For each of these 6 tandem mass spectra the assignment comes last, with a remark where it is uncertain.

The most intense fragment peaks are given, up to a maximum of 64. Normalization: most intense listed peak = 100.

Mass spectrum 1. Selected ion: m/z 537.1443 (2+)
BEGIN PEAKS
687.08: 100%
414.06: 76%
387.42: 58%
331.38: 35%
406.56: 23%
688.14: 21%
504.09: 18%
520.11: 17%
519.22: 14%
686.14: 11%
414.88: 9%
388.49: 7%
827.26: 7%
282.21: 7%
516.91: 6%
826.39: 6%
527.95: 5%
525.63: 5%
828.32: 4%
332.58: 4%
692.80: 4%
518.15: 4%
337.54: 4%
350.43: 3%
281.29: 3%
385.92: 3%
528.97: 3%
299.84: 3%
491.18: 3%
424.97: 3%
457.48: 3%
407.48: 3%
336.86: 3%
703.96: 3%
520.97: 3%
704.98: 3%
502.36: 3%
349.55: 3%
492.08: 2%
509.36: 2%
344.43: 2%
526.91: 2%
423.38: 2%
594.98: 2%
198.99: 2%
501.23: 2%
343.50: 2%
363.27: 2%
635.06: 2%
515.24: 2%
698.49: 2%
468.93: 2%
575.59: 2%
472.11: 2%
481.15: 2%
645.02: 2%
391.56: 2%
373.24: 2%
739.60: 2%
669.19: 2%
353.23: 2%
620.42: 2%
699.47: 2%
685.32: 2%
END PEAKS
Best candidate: unknown
Observed mass: 1072.274 Da

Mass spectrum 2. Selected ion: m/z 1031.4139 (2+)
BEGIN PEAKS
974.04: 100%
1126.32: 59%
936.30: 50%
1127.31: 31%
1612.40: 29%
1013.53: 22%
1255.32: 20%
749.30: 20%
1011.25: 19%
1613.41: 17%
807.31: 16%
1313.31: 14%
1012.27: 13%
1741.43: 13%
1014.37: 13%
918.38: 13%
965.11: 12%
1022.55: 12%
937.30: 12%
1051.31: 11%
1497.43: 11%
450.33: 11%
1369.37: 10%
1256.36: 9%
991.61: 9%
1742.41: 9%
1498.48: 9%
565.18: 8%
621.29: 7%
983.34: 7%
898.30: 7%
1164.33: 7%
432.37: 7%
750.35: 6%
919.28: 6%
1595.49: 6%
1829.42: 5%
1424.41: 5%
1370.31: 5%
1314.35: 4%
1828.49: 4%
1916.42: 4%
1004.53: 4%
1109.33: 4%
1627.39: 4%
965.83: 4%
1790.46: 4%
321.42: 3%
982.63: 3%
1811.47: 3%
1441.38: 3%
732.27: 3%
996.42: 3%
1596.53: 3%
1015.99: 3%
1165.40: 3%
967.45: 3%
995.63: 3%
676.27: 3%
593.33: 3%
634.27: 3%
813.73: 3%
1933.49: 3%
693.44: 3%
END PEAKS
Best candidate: not identified
Observed mass: 2060.813 Da

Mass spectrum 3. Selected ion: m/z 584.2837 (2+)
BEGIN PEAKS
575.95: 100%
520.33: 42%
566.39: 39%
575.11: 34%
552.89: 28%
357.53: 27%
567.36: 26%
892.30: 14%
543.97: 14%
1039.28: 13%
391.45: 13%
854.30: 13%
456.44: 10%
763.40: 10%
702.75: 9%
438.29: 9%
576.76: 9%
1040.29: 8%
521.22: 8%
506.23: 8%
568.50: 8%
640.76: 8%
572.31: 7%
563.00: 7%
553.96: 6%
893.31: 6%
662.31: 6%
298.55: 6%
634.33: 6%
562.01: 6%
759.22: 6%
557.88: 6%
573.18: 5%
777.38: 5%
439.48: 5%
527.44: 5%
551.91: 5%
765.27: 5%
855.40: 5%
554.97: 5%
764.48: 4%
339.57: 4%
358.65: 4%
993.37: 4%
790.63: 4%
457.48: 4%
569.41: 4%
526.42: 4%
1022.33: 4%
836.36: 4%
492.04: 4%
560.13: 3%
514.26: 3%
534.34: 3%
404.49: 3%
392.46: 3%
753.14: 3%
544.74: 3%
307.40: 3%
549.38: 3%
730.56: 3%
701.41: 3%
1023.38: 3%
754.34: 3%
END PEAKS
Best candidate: KFEEKDSER, probability 95%
Calculated monoisotopic mass: 1166.5568 Da
Precursor error: -3.4 ppm
Taxon: Bemisia tabaci
Observed mass: 1166.553 Da
Residues the ladder does not order: S7-E8
Fragment matches:
391.45	y3
763.40	y6
892.30	y7
1039.28	y8
520.33	y8 2+
534.34	b4
662.31	b5
777.38	b6
993.37	b8
575.11	parent-H2O 2+
392.46	y3 isotope
764.48	y6 isotope
893.31	y7 isotope
1040.29	y8 isotope

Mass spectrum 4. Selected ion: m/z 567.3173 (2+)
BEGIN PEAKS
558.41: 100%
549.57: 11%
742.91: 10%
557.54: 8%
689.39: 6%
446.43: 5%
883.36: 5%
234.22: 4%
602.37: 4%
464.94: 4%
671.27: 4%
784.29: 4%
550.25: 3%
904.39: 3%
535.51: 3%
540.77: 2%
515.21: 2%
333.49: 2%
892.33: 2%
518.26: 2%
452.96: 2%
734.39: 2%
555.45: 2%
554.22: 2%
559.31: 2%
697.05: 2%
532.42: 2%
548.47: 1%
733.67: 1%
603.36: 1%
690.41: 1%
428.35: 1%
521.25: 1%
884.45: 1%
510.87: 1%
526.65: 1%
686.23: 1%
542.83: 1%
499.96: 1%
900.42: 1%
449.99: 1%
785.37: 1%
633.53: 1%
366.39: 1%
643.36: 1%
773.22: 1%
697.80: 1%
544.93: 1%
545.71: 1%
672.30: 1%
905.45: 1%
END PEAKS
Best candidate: QTSQSGVLVSK, probability 75%
Observed mass: 1132.620 Da
Fragment matches:
234.22	y2
446.43	y4
602.37	y6
689.39	y7
904.39	y9
515.21	b5-NH3
784.29	b8-NH3
883.36	b9-NH3
558.41	parent-H2O 2+
603.36	y6 isotope
690.41	y7 isotope
785.37	b8-NH3 isotope
884.45	b9-NH3 isotope
905.45	y9 isotope

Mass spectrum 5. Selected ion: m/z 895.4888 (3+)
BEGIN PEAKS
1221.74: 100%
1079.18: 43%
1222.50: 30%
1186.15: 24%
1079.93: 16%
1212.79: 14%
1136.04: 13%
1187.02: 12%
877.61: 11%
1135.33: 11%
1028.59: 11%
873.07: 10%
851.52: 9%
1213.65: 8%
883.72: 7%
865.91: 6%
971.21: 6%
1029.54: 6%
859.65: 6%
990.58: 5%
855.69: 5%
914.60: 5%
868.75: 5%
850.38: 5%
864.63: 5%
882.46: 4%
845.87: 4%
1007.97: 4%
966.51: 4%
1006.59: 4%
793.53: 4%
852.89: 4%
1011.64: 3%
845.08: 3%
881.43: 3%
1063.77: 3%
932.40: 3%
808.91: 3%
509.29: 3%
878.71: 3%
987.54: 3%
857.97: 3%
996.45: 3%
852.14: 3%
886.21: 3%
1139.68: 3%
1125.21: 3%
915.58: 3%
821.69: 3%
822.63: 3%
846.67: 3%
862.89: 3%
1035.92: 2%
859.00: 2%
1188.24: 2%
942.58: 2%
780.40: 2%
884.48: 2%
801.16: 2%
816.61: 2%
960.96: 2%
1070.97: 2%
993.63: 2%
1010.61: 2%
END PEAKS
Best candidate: no peptide assigned
Observed mass: 2683.445 Da

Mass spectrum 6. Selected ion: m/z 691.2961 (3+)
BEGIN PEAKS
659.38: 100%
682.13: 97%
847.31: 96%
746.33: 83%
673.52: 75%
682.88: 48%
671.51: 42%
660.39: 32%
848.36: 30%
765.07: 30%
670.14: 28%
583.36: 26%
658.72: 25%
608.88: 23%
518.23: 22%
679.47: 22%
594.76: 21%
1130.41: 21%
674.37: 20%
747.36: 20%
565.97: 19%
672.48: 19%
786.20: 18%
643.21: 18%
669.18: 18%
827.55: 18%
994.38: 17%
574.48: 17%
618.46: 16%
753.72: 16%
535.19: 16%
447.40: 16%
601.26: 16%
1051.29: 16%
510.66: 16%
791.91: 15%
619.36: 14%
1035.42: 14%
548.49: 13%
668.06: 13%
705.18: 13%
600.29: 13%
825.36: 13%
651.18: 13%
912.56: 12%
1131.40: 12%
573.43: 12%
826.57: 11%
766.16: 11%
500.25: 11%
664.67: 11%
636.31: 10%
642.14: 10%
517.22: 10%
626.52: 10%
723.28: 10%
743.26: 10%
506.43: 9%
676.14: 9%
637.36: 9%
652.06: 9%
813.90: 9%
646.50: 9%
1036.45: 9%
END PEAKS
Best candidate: no reliable match
Observed mass: 2070.866 Da

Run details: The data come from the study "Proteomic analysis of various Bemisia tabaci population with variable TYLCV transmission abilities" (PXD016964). Sample source (organism): Bemisia tabaci. The sample: material: whole adult insects; medium: cotton seedlings. The digesting enzyme was trypsin. The experiment used LTQ Orbitrap Velos as its mass spectrometer. Fragment m/z values are accurate only to about 0.5.